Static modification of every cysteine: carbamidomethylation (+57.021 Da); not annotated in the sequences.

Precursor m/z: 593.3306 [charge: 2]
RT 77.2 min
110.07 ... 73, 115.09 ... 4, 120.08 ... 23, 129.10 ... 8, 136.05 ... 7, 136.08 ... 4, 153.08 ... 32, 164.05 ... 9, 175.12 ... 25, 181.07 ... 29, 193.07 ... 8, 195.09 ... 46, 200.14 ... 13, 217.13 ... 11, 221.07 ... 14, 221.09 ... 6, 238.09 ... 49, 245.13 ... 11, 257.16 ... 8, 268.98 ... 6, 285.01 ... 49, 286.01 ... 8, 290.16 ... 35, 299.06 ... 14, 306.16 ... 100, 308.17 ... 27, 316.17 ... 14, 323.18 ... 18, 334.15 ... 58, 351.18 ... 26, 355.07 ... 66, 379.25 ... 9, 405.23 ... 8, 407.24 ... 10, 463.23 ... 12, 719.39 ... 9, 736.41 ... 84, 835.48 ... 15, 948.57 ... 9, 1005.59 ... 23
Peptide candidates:
1. (carb)-HGLVPFAFVR	likely, 80%
Labelled peaks: 736.41 = y6 | 110.07 = H immonium | 238.09 = b2 | 153.08 = a1 | 181.07 = b1 | 351.18 = b3 | 175.12 = y1 | 1005.59 = y9 | 120.08 = F immonium | 323.18 = a3 | 835.48 = y7 | 316.17 = internal-PFA | 463.23 = internal-PFAF | 217.13 = internal-PF-CO | 245.13 = internal-PF | 719.39 = y6-NH3 | 948.57 = y8 | 257.16 = y2-NH3

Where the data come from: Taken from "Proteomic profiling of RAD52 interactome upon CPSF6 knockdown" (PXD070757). The sample was prepared from Homo sapiens. Cleaved with trypsin. The peptide ions were fragmented by HCD; the mass spectrometer was Q Exactive.